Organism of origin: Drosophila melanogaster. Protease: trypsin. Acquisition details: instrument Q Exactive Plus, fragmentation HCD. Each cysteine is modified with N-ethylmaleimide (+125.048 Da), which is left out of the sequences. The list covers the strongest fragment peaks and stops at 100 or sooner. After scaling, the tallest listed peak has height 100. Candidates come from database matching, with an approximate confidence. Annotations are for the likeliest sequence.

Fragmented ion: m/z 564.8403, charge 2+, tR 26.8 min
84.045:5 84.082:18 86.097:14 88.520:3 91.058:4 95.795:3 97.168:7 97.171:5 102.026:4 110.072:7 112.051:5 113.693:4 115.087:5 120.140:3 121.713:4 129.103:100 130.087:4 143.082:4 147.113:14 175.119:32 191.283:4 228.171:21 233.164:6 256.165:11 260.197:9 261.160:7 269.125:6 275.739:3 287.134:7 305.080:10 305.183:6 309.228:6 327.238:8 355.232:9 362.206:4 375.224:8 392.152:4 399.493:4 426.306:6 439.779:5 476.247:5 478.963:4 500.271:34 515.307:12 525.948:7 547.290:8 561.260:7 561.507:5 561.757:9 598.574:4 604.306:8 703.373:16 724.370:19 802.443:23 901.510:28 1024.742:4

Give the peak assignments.
147.113  y1
362.206  y3
476.247  y4
604.306  y5
703.373  y6
802.443  y7
901.510  y8
515.307  y9(2+)
228.171  b2
327.238  b3
426.306  b4
129.103  y1-H2O
130.087  y1-NH3
309.228  b3-H2O
84.045  imm Q-NH3
84.082  imm K-NH3

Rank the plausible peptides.
VKVVVQNSQK [0.99]

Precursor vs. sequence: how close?
Calc. m/z 564.8404, error -0.2 ppm.